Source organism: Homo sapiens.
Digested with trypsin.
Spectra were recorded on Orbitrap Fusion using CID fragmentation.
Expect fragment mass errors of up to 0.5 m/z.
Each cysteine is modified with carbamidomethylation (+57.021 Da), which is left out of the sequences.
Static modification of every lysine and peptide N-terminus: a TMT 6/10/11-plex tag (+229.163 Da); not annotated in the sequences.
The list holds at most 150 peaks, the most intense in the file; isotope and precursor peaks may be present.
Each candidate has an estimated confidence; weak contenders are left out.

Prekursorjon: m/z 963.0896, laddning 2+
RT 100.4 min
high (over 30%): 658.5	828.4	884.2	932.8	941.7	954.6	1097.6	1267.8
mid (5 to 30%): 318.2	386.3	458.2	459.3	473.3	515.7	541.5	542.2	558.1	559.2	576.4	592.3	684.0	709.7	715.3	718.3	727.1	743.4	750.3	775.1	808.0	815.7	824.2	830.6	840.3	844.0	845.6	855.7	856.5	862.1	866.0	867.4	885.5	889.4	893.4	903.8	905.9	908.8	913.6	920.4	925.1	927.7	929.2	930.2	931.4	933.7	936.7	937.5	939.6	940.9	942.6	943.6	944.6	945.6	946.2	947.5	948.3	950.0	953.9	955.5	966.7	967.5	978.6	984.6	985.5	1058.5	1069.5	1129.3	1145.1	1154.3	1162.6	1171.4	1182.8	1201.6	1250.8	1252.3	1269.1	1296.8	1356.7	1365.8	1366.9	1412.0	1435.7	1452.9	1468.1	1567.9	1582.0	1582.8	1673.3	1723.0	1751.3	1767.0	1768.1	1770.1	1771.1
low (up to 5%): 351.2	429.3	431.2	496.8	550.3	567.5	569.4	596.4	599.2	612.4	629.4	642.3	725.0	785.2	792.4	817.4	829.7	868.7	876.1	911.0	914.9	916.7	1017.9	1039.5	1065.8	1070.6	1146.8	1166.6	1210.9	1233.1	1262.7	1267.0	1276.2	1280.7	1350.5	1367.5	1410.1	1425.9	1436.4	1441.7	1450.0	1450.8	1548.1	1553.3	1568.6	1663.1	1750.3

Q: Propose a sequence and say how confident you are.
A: NNTVGLIQLNRPK, 0.99

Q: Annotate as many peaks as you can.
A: 458.2 is b2 | 459.3 is b2 M+1 | 473.3 is y2 | 542.2 is b3-NH3 | 559.2 is b3 | 612.4 is y3-NH3 | 629.4 is y3 | 658.5 is b4 | 715.3 is b5 | 727.1 is b11 2+ | 743.4 is y4 | 828.4 is b6 | 856.5 is y5 | 913.6 is a7 | 953.9 is precursor-H2O 2+ | 984.6 is y6 | 985.5 is y6 M+1 | 1069.5 is b8 | 1070.6 is b8 M+1 | 1097.6 is y7 | 1250.8 is y9-NH3 | 1267.8 is y9 | 1296.8 is b10 | 1366.9 is y10 | 1435.7 is b11-NH3 | 1452.9 is b11 | 1582.0 is y12 | 1582.8 is y12 M+1

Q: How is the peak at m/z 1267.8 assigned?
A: The identity of the m/z 1267.8 peak is y9: the last 9 residues (GLIQLNRPK), charge 1+.